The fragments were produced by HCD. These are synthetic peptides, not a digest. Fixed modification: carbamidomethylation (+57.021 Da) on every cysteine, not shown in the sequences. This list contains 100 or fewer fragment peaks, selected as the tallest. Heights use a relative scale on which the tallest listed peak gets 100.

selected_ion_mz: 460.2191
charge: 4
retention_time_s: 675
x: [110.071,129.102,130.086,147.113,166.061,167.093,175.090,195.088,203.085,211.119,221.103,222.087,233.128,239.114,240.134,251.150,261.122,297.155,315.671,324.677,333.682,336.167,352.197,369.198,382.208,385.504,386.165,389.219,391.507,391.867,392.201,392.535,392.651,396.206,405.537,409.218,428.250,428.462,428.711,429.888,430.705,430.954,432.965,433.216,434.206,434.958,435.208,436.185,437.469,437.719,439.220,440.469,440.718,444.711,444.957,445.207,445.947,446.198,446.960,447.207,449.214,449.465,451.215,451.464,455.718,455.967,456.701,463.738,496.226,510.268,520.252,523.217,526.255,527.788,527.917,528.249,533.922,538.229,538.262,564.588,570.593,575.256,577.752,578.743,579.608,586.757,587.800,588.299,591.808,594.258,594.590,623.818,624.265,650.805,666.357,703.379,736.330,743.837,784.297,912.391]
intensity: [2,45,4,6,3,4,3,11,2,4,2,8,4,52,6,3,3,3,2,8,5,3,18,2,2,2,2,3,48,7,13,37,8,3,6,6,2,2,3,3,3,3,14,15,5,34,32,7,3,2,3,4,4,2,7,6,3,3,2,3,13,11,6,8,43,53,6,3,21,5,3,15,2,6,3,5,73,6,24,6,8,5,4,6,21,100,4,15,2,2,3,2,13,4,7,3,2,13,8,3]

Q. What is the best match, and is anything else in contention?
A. THIGEKPYKCTSCEK (confidence 99%)

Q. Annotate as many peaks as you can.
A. {"y1 +K": 147.113, "y3 +CE": 436.185, "y4 +S": 523.217, "y5 +T": 624.265, "y6 +C": 784.297, "y6(2+)": 392.651, "y7 +K": 912.391, "y7(2+)": 456.701, "y8(2+) +Y": 538.229, "y9(2+) +P": 586.757, "y9(3+)": 391.507, "y10(2+) +K": 650.805, "y10(3+)": 434.206, "y12(2+) +GE": 743.837, "y12(3+)": 496.226, "y13(3+) +I": 533.922, "y14(3+) +H": 579.608, "y14(4+)": 434.958, "b2 +TH": 239.114, "b3 +I": 352.197, "b4 +G": 409.218, "b5 +E": 538.262, "b6 +K": 666.357, "b6(2+)": 333.682, "b7(2+) +P": 382.208, "b8(2+) +Y": 463.738, "b9(2+) +K": 527.788, "b10(3+) +C": 405.537, "b11(3+) +T": 439.220, "b14(3+) +SCE": 564.588, "y1-H2O": 129.102, "y1-NH3": 130.086, "y9-H2O(2+)": 577.752, "b2-H2O": 221.103, "b5-H2O": 520.252, "b6-H2O(2+)": 324.677, "a2": 211.119, "a5": 510.268, "precursor-H2O(4+)": 455.718, "precursor-NH3(4+)": 455.967, "int PY-CO": 233.128, "int HI": 251.150, "int PY": 261.122, "int KPY": 389.219, "int IGEK": 428.250, "H immonium": 110.071, "y14(4+) isotope": 435.208}